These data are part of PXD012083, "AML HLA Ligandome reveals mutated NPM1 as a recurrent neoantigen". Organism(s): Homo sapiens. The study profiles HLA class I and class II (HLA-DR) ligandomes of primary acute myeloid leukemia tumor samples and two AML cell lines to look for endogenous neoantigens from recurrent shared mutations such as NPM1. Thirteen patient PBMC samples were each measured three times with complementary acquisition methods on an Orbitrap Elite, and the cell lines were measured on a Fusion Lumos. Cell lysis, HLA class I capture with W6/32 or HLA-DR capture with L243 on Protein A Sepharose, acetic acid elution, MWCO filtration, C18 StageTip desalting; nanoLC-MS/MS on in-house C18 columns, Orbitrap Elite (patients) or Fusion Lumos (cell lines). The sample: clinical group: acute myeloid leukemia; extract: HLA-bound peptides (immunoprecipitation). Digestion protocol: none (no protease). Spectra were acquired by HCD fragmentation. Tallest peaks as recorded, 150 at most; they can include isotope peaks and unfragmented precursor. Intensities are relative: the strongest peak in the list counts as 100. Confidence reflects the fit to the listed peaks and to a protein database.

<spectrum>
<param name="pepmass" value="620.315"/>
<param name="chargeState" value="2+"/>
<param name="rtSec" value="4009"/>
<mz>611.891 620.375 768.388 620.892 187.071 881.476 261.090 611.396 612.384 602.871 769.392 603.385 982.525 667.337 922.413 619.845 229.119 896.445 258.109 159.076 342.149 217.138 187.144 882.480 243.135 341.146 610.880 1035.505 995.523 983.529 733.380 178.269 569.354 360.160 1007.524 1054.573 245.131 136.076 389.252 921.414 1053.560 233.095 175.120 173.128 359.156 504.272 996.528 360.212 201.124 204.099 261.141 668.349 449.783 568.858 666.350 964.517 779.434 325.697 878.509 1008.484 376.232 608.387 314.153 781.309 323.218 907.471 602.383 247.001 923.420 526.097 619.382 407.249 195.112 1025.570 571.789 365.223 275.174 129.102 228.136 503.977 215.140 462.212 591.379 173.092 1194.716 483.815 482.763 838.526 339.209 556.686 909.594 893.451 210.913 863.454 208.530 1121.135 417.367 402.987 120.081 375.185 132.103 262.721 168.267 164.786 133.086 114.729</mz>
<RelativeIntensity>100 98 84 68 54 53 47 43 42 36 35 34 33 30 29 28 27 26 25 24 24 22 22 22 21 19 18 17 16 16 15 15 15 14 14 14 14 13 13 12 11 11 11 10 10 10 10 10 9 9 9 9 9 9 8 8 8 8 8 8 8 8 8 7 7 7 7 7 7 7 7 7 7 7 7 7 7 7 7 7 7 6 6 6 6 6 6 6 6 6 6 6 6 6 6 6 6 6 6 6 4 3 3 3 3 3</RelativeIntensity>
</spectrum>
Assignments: y6 768.388; b2 187.071; y7 881.476; y6 iso1 769.392; y8 982.525; y5 667.337; b3 258.109; a2 159.076; y7 iso1 882.480; b4-H2O 341.146; y8 iso1 983.529; imm Y 136.076; y3 389.252; y9 1053.560; y1 175.120; b4 359.156; y4 504.272; y8-H2O 964.517; y8-H2O(2+) 482.763; y7-H2O 863.454
Sequence: DAATLTYDTLR
Confidence in the match: 99%
Mods: none
Chemical formula: C53H86N14O20
Share of listed intensity explained: 28%
From protein: Cysteine protease ATG4B (ATG4B, Q9Y4P1)
Residues: 2-12
Order not fixed by the main ion series: D1-A2, T9-L10